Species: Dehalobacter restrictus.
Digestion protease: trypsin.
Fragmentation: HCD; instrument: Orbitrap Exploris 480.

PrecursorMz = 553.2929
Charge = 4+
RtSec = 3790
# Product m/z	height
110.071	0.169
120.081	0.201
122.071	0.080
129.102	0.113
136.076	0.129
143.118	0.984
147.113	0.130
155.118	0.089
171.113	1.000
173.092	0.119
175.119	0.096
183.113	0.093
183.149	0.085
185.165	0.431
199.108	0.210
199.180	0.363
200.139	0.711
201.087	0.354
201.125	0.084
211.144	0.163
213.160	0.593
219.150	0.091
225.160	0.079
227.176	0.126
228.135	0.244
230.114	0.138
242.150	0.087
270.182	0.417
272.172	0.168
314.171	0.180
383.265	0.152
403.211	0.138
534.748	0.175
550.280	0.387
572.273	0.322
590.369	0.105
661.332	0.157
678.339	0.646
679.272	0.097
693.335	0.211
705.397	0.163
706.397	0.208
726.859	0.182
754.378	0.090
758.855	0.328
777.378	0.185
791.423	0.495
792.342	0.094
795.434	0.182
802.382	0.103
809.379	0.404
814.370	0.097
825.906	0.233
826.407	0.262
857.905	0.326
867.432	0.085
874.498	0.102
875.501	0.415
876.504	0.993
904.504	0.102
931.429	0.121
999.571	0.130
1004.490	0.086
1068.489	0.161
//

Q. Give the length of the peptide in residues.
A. 20 residues long.

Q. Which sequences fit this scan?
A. AVVLIPTMGFLHEGHQSM(+15.99)VK, 0.99

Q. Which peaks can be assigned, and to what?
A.
110.071 imm H
120.081 imm F
129.102 y1-H2O
143.118 a2
147.113 y1
171.113 b2
270.182 b3
383.265 b4
534.748 y9^2
572.273 y15^3
661.332 y12-CH4SO^2
693.335 y12^2
726.859 y13-CH4SO^2
758.855 y13^2
777.378 y14-CH4SO^2
802.382 y7
809.379 y14^2
825.906 y15-CH4SO^2
826.407 y15-CH4SO^2 13C
857.905 y15^2
867.432 y8-CH4SO
931.429 y8
1004.490 y9-CH4SO
1068.489 y9

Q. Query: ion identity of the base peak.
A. What appears at m/z 171.113 is b2, namely the first 2 residues (AV), charge 1+.